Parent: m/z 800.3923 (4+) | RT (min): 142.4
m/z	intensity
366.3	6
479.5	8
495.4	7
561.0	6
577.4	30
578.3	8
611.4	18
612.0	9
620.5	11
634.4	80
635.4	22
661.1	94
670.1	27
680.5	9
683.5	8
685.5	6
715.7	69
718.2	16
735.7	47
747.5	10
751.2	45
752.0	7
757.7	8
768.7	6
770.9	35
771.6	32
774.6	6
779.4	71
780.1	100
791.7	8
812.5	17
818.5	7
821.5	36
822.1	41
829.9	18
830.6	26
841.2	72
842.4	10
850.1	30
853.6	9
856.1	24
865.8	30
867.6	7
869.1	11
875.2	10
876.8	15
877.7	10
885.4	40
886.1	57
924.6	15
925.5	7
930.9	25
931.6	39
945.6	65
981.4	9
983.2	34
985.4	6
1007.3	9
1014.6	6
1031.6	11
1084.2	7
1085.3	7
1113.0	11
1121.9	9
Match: (+229.16)-QTSATSTTMTVMATGAPC(+57.02)SAGPLLGPSM(+15.99)AR (prob. 90%)
Molecular formula: C128[13C]4H225N36[15N]O46S4
Monoisotopic mass: 3197.5392 Da
Explained intensity: 30%
Cleavages seen: 13 of 29
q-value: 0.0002
From protein: Host cell factor 1 (HCFC1, P51610)
Residues whose order the peaks leave open: Q1-T5, S6-T8, M9-V11, P17-A20, P22-L23, P26-R30
What each peak is: {"577.4": "y5", "634.4": "y6", "747.5": "y7", "479.5": "y9^2+", "1014.6": "y10", "751.2": "y15^2+", "779.4": "y16^2+", "829.9": "y17^2+", "865.8": "y18^2+", "930.9": "y19^2+", "718.2": "b5", "1007.3": "b8", "850.1": "b15^2+", "885.4": "b16^2+", "1121.9": "b21^2+", "1084.2": "b20-18^2+", "578.3": "y5 13C", "635.4": "y6 13C"}

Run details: Source organism: Homo sapiens. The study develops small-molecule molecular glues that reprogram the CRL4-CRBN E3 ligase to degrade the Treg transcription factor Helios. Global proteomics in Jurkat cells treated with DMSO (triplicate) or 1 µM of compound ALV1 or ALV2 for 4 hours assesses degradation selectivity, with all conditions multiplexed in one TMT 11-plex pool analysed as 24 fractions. The sample: run type: fraction series; strain: Jurkat; material: cells; health: T-cell acute lymphoblastic leukemia cell line; time: 4 hours; tmt channels: vehicle (DMSO) x3, ALV1 1 µM, ALV2 1 µM; fraction: 20. Enzymatic digestion was performed using trypsin. Fragment spectra were generated by CID and measured on Orbitrap Fusion Lumos. Expect fragment mass errors of up to 0.5 m/z.